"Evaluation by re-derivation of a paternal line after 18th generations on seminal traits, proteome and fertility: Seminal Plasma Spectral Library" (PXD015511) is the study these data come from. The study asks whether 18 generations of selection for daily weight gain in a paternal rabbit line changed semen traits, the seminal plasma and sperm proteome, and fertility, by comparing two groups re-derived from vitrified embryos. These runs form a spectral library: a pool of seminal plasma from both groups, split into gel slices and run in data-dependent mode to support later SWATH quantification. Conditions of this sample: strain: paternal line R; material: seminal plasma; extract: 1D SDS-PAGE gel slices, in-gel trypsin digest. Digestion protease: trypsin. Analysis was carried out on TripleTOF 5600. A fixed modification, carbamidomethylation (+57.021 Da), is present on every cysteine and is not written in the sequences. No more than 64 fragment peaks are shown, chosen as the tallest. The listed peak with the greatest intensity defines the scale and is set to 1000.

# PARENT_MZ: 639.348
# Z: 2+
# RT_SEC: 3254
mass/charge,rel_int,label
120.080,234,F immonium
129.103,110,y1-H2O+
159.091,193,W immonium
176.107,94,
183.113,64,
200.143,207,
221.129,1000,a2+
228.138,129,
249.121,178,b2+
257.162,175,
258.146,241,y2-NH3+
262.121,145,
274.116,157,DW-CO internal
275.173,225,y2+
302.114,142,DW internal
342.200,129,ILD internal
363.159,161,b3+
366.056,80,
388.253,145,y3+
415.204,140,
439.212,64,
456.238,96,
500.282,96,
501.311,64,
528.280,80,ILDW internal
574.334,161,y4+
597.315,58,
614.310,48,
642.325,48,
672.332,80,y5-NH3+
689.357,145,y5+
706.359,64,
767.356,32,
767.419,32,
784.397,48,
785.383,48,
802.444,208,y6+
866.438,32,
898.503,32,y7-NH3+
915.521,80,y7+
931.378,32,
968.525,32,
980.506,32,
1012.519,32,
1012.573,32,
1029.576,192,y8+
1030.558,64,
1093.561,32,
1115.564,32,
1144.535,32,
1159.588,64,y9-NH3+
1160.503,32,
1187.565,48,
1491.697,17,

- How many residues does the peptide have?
  It has 10 residues.

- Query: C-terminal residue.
  Lysine, symbol K.

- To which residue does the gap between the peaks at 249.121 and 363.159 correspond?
  The two peaks differ by 114.038; this matches asparagine (N), residue mass 114.043.

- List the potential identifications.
  - TFNILDWIQK (secure)